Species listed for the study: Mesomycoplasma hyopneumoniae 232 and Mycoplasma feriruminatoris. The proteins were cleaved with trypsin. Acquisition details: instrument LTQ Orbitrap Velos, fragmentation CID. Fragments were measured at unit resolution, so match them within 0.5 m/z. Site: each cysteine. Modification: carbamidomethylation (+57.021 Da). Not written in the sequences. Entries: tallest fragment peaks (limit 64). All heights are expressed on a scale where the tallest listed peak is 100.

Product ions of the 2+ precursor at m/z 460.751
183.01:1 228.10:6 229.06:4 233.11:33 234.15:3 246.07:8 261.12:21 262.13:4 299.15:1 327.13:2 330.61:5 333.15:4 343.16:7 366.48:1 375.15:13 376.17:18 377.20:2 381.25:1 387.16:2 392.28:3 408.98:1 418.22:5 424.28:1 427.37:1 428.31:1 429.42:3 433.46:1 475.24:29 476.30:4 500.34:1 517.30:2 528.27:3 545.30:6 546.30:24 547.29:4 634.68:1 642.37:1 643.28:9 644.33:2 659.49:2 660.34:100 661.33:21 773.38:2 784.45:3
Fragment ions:
m/z 262.13: y2 +SR
m/z 376.17: y3 +N
m/z 475.24: y4 +V
m/z 546.30: y5 +A
m/z 660.34: y6 +N
m/z 330.61: y6++
m/z 773.38: y7 +L
m/z 387.16: y7++
m/z 261.12: b2 +FL
m/z 375.15: b3 +N
m/z 545.30: b5 +AV
m/z 643.28: y6-NH3
m/z 233.11: a2
m/z 418.22: a4
m/z 377.20: y3 M+1
m/z 476.30: y4 M+1
m/z 547.29: y5 M+1
m/z 644.33: y6-NH3 M+1
m/z 661.33: y6 M+1
Potential peptides:
* FLNAVNSR (prob. 99%)
Theoretical neutral mass: 919.4876 Da | Intensity explained: 83% | Backbone bonds with an ion: 6 of 7 | Organism: Mesomycoplasma hyopneumoniae | Stretches of unproven order: S7-R8